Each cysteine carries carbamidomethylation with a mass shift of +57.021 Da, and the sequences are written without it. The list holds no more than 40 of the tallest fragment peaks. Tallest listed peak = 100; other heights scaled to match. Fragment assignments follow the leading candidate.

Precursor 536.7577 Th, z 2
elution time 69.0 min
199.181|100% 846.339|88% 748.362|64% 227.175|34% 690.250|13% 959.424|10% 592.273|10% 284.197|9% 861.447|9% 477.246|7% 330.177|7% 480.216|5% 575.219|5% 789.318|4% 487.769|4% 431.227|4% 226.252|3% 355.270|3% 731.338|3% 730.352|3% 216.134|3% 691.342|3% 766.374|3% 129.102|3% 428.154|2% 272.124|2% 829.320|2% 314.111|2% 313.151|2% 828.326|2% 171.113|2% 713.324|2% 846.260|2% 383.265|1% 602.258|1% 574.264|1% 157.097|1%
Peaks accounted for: 314.111 y2 +S(ph)K, 428.154 y3 +N, 575.219 y4 +F, 690.250 y5 +D, 789.318 y6 +V, 846.339 y7 +G, 959.424 y8 +I, 480.216 y8++, 227.175 b2 +II, 284.197 b3 +G, 383.265 b4 +V, 129.102 y1-H2O, 216.134 y2-H3PO4, 330.177 y3-H3PO4, 477.246 y4-H3PO4, 592.273 y5-H3PO4, 691.342 y6-H3PO4, 748.362 y7-H3PO4, 828.326 y7-H2O, 829.320 y7-NH3, 861.447 y8-H3PO4, 431.227 y8-H3PO4++, 199.181 a2, 355.270 a4, 487.769 parent-H3PO4++, 157.097 int GV, 171.113 int IG, 272.124 int GVD
Assignment: IIGVDFNS(ph)K
Assignment confidence: 99%
Elemental formula: C45H74N11O17P | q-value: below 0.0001 | Residues whose order the peaks leave open: S8-K9

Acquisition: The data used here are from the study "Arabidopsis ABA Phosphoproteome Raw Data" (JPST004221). The origin of the sample is Arabidopsis thaliana. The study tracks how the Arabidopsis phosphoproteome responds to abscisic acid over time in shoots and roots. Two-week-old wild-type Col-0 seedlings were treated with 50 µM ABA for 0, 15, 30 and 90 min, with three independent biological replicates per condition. Sample conditions: strain: Col-0; genotype: wild type; material: root; treatment: abscisic acid (ABA); dose: 50 µM; time: 0 min; extract: phosphopeptide enrichment (HAMMOC). Digestion enzyme: trypsin. MS instrument: Q Exactive | fragmentation: HCD.